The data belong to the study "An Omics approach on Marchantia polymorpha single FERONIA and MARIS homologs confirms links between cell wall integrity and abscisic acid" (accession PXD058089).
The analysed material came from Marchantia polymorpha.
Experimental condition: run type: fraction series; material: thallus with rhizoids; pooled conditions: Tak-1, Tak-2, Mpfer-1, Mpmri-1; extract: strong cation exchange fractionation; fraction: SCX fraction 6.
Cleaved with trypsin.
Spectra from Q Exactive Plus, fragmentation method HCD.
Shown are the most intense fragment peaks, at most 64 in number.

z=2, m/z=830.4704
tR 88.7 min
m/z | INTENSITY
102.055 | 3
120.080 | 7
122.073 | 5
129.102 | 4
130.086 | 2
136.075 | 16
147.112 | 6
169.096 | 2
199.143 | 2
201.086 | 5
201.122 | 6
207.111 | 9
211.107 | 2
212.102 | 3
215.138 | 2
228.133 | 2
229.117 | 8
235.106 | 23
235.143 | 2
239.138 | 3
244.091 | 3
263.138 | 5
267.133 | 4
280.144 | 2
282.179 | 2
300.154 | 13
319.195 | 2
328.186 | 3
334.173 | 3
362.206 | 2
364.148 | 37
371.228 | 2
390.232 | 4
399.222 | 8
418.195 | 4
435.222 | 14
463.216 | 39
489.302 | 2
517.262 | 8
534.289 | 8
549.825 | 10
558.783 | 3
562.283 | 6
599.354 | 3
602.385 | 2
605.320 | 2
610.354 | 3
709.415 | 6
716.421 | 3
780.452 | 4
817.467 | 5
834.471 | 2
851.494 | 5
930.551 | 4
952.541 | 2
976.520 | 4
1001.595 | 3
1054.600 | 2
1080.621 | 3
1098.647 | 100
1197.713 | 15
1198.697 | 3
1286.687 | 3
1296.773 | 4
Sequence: YAEVVPALTNLVAATK
P(correct): 0.99
Formula: C76H126N18O23
Calculated monoisotopic mass: 1658.9243 Da
Precursor mass error: +1.2 ppm
Matched intensity: 80%
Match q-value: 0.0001
Measured neutral mass: 1658.926 Da
Peak annotations: {"y1 +K": 147.112, "y3 +AT": 319.195, "y4 +A": 390.232, "y5 +V": 489.302, "y6 +L": 602.385, "y7 +N": 716.421, "y8 +T": 817.467, "y9 +L": 930.551, "y10 +A": 1001.595, "y11 +P": 1098.647, "y11++": 549.825, "y12 +V": 1197.713, "y12++": 599.354, "y13 +V": 1296.773, "b2 +YA": 235.106, "b3 +E": 364.148, "b4 +V": 463.216, "b5 +V": 562.283, "y1-H2O": 129.102, "y1-NH3": 130.086, "a2": 207.111, "a4": 435.222, "a5": 534.289, "internal-PA": 169.096, "internal-VV": 199.143, "internal-AE": 201.086, "internal-EV-CO": 201.122, "internal-EV-H2O": 211.107, "internal-LT": 215.138, "internal-NL": 228.133, "internal-EV": 229.117, "internal-PAL": 282.179, "internal-AEV": 300.154, "internal-EVV": 328.186, "internal-AEVV": 399.222, "internal-PALTNL": 610.354, "E immonium": 102.055, "Y immonium": 136.075}